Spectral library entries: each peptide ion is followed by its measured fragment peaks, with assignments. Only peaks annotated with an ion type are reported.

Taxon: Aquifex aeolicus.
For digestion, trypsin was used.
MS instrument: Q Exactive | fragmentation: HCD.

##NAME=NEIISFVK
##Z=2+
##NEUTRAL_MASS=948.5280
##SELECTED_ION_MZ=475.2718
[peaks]
216.0979 (58) "a2+", 226.0822 (26) "b2-H2O+", 244.0927 (56) "b2+", 246.1810 (25) "y2+", 330.1813 (15) "ISF-H2O internal"
348.1930 (12) "ISF internal", 357.1793 (16) "b3+", 393.2492 (18) "y3+", 447.2588 (10) "ISFV internal", 480.2812 (73) "y4+"
593.3655 (100) "y5+", 706.4535 (64) "y6+", 835.4891 (10) "y7+"
Probability: 99%

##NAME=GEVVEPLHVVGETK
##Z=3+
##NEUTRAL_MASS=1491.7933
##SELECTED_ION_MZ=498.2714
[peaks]
159.0764 (79) "a2+", 187.0718 (100) "b2+", 248.1608 (43) "y2+", 258.1444 (61) "a3+", 286.1408 (34) "b3+"
490.2810 (98) "y9++", 533.2947 (45) "y5+", 545.7977 (76) "y10-H2O++", 604.3401 (29) "y11++", 632.3639 (42) "y6+"
769.4228 (53) "y7+", 979.5559 (64) "y9+"
Probability: 99%

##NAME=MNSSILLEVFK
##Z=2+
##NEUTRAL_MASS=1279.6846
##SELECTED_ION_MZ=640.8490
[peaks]
229.0641 (34) "b2-NH3+", 246.0906 (74) "b2+", 294.1806 (51) "y2+", 393.2503 (41) "y3+", 522.2903 (47) "y4+"
635.3745 (70) "y5+", 748.4604 (99) "y6+", 861.5446 (51) "y7+", 870.4396 (93) "b8-H2O+", 948.5809 (33) "y8+"
1035.6094 (100) "y9+", 1149.6475 (44) "y10+"
Probability: 99%

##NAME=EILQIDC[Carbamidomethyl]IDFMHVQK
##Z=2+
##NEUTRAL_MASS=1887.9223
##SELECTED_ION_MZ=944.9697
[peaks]
215.1388 (85) "a2+", 225.1230 (16) "b2-H2O+", 242.1497 (90) "LQ internal", 243.1332 (100) "b2+", 258.1443 (25) "y2-NH3+"
275.1707 (31) "y2+", 338.2072 (27) "b3-H2O+", 355.2326 (20) "ILQ internal", 356.2204 (21) "b3+", 357.1756 (14) "QID internal"
374.2417 (15) "y3+", 484.2787 (34) "b4+", 511.2977 (43) "y4+", 642.3354 (20) "y5+", 758.3489 (16) "b12++"
758.8528 (16) "y12-NH3++", 789.4083 (25) "y6+", 904.4360 (41) "y7+", 1017.5263 (20) "y8+", 1177.5592 (38) "y9+"
1292.5756 (94) "y10+", 1405.6617 (59) "y11+", 1516.6908 (21) "y12-NH3+", 1533.7231 (24) "y12+"
Probability: 99%

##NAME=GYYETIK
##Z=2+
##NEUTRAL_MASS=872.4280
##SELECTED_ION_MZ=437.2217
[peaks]
187.1437 (5) "TI-CO internal", 193.0972 (100) "a2+", 215.1388 (3) "TI internal", 221.0924 (7) "b2+", 260.1967 (10) "y2+"
265.1188 (4) "YE-CO internal", 293.1129 (10) "YE internal", 361.2444 (15) "y3+", 376.1500 (12) "YET-H2O internal", 394.1603 (18) "YET internal"
472.2747 (6) "y4-H2O+", 490.2883 (15) "y4+", 635.3380 (5) "y5-H2O+", 653.3502 (75) "y5+"
Probability: 99%